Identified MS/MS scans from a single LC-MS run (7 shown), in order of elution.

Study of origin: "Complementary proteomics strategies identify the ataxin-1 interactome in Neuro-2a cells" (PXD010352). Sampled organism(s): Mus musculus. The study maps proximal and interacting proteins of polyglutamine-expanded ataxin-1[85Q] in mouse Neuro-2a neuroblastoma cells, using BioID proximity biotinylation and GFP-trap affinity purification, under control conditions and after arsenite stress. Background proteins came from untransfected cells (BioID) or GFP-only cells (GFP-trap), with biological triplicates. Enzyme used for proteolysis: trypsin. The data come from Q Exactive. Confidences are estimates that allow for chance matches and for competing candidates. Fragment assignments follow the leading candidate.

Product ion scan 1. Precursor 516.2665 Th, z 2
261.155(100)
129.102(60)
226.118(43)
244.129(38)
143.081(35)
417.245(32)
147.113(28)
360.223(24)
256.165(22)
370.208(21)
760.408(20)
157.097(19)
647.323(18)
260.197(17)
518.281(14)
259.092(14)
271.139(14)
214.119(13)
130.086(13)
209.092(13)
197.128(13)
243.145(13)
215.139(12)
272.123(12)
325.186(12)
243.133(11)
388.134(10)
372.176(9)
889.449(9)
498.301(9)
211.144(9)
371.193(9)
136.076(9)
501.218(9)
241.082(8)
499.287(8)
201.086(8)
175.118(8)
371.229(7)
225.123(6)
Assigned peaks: 147.113 [y1], 260.197 [y2], 518.281 [y4], 647.323 [y5], 760.408 [y6], 889.449 [y7], 143.081 [b2], 272.123 [b3], 129.102 [y1-H2O], 130.086 [y1-NH3], 371.229 [y3-H2O], 244.129 [a3], 372.176 [internal ELE], 388.134 [internal EEE], 501.218 [internal ELEE]
Candidates, best first:
  AAELEEELK	0.99
Explained intensity: 40%
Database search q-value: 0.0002
Order not fixed by the main ion series: none

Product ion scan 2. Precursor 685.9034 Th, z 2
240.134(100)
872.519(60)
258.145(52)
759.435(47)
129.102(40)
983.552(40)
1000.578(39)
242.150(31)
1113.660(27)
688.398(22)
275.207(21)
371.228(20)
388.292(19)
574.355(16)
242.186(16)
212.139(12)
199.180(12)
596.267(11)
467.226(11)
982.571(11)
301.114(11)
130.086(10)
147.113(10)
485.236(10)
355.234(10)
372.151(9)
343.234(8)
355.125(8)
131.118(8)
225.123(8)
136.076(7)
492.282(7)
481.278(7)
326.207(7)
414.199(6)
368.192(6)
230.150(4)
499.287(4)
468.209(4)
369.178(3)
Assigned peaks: 147.113 [y1], 275.207 [y2], 388.292 [y3], 574.355 [y5], 688.398 [y6], 759.435 [y7], 872.519 [y8], 1000.578 [y9], 1113.660 [y10], 258.145 [b3], 371.228 [b4], 499.287 [b5], 129.102 [y1-H2O], 130.086 [y1-NH3], 982.571 [y9-H2O], 983.552 [y9-NH3], 492.282 [y9-NH3++], 240.134 [b3-H2O], 481.278 [b5-H2O], 230.150 [a3], 343.234 [a4], 242.150 [internal IQ], 242.186 [internal LK], 301.114 [internal NGE], 355.234 [internal IIQ], 372.151 [internal ANGE], 414.199 [internal NGEL]
Candidates, best first:
  GSIIQLANGELKK	0.99
Explained intensity: 86%
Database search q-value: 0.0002
Order not fixed by the main ion series: G1-I3, G9-E10

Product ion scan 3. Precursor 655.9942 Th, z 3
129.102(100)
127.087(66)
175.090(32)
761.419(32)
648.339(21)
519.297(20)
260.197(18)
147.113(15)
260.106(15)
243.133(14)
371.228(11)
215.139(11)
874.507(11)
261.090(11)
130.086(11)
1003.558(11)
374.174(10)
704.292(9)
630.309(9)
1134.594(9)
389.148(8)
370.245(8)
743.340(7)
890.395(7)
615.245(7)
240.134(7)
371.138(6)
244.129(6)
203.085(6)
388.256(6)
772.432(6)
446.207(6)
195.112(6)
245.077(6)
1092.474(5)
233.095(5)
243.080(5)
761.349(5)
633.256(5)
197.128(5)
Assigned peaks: 147.113 [y1], 260.197 [y2], 388.256 [y3], 519.297 [y4], 648.339 [y5], 761.419 [y6], 874.507 [y7], 1003.558 [y8], 1134.594 [y9], 203.085 [b2], 446.207 [b4], 704.292 [b6], 1092.474 [b9], 129.102 [y1-H2O], 130.086 [y1-NH3], 370.245 [y3-H2O], 371.228 [y3-NH3], 175.090 [a2], 215.139 [internal EI-CO], 233.095 [internal ME-CO], 243.080 [internal ME-H2O], 243.133 [internal EI], 244.129 [internal KD], 245.077 [internal DE], 260.106 [internal MQ], 261.090 [internal ME], 371.138 [internal EMQ-H2O], 374.174 [internal MEI], 389.148 [internal EMQ]
Candidates, best first:
  AMKDEEKMEILEMQLK	0.99
Explained intensity: 77%
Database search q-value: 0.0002
Order not fixed by the main ion series: A1-M2, K3-D4

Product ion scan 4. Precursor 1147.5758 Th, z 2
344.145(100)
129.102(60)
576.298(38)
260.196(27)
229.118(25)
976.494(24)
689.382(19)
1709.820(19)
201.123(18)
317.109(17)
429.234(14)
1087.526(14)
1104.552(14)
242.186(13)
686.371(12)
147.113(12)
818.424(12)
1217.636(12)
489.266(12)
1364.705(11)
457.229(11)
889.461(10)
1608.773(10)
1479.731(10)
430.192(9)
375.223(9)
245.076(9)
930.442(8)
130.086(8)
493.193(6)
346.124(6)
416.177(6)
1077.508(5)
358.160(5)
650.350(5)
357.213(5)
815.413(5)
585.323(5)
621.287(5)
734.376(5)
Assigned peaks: 147.113 [y1], 260.196 [y2], 375.223 [y3], 489.266 [y4], 576.298 [y5], 689.382 [y6], 818.424 [y7], 889.461 [y8], 976.494 [y9], 1104.552 [y10], 1217.636 [y11], 1364.705 [y12], 1479.731 [y13], 1608.773 [y14], 1709.820 [y15], 229.118 [b2], 344.145 [b3], 457.229 [b4], 585.323 [b5], 686.371 [b6], 815.413 [b7], 930.442 [b8], 1077.508 [b9], 129.102 [y1-H2O], 130.086 [y1-NH3], 242.186 [y2-H2O], 357.213 [y3-H2O], 1087.526 [y10-NH3], 201.123 [a2], 429.234 [a4], 245.076 [internal ED], 317.109 [internal SND], 346.124 [internal TED], 358.160 [internal EDL], 416.177 [internal QSAE], 430.192 [internal ISND], 493.193 [internal TEDF]
Candidates, best first:
  VEDLKTEDFIQSAEISNDLK	0.99
Explained intensity: 97%
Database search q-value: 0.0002
Order not fixed by the main ion series: V1-E2

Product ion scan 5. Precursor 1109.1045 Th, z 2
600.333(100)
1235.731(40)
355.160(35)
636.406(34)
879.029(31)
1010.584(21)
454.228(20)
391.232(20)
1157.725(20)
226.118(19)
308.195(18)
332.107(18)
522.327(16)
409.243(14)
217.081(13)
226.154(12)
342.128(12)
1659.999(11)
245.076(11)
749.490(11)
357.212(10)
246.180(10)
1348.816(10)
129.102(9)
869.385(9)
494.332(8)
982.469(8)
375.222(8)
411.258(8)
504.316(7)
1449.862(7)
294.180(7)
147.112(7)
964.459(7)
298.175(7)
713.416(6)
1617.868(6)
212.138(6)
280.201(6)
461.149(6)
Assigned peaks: 147.112 [y1], 246.180 [y2], 375.222 [y3], 600.333 [y5], 713.416 [y6], 1010.584 [y9], 1235.731 [y11], 1348.816 [y12], 1449.862 [y13], 1659.999 [y15], 879.029 [y16++], 217.081 [b2], 332.107 [b3], 461.149 [b4], 869.385 [b8], 982.469 [b9], 1617.868 [b15], 129.102 [y1-H2O], 357.212 [y3-H2O], 964.459 [b9-H2O], 226.118 [internal PQ], 226.154 [internal PK], 245.076 [internal ED], 298.175 [internal PSL], 308.195 [internal PPL], 342.128 [internal DEP], 355.160 [internal PQE], 409.243 [internal PPLT], 411.258 [internal PSLI], 454.228 [internal PQEV], 522.327 [internal PPLTL], 636.406 [internal PKPSLI]
Candidates, best first:
  SEDEPPLTLPKPSLIPQEVK	0.99
Explained intensity: 86%
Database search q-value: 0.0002
Order not fixed by the main ion series: S1-E2, P6-L7, P10-K11, P12-L14, P16-Q17

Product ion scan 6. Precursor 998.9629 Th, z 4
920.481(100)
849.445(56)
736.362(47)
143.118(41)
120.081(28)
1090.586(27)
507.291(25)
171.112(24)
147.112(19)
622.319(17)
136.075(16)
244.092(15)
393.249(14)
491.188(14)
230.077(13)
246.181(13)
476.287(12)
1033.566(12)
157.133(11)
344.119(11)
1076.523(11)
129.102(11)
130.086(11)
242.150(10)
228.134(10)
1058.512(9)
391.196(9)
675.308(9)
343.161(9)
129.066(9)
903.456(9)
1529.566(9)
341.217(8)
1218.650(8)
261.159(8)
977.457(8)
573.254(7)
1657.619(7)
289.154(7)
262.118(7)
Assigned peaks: 147.112 [y1], 246.181 [y2], 393.249 [y3], 507.291 [y4], 622.319 [y5], 736.362 [y6], 849.445 [y7], 920.481 [y8], 1033.566 [y9], 1090.586 [y10], 1218.650 [y12], 171.112 [b2], 341.217 [b4], 977.457 [b9], 1076.523 [b10], 129.102 [y1-H2O], 130.086 [y1-NH3], 903.456 [y8-NH3], 1058.512 [b10-H2O], 143.118 [a2], 129.066 [internal AG], 228.134 [internal QV], 230.077 [internal ND], 242.150 [internal AGI], 244.092 [internal DQ], 262.118 [internal FN], 343.161 [internal DQV], 344.119 [internal NDN], 491.188 [internal NDNF], 120.081 [imm F], 136.075 [imm Y]
Candidates, best first:
  GILGYTEDQVVSCDFNSNSHSSTFDAGAGIALNDNFVK	0.90
Explained intensity: 88%
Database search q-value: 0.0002
Order not fixed by the main ion series: G1-I2, L3-G4, Y5-Q9, V11-A26, G27-A28

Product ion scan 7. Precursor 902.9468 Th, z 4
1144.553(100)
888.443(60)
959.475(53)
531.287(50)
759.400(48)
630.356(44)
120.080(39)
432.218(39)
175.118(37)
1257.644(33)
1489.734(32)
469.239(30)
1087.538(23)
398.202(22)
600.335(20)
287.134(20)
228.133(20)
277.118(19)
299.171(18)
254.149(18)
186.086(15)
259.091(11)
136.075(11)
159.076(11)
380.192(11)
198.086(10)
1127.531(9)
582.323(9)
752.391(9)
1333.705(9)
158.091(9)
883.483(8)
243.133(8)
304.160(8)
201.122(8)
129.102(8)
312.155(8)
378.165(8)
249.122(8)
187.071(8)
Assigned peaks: 175.118 [y1], 304.160 [y2], 432.218 [y3], 531.287 [y4], 630.356 [y5], 759.400 [y6], 888.443 [y7], 959.475 [y8], 1087.538 [y9], 1144.553 [y10], 1257.644 [y11], 1489.734 [y13], 159.076 [b2], 287.134 [b4], 600.335 [b7], 158.091 [y1-NH3], 1127.531 [y10-NH3], 198.086 [b3-H2O], 469.239 [b6-H2O], 582.323 [b7-H2O], 883.483 [b10-H2O], 186.086 [internal AN], 187.071 [internal EG], 201.122 [internal SI], 228.133 [internal NL], 243.133 [internal LE], 249.122 [internal TF], 259.091 [internal EE], 277.118 [internal FE], 299.171 [internal LAN], 378.165 [internal ETF], 120.080 [imm F]
Candidates, best first:
  ASGASILSTLANLEGEETFEVTMLGQAEEVVQER	0.90
Explained intensity: 90%
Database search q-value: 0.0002
Order not fixed by the main ion series: A1-S2, G3-A4, S5-L7, S8-V21, T22-M23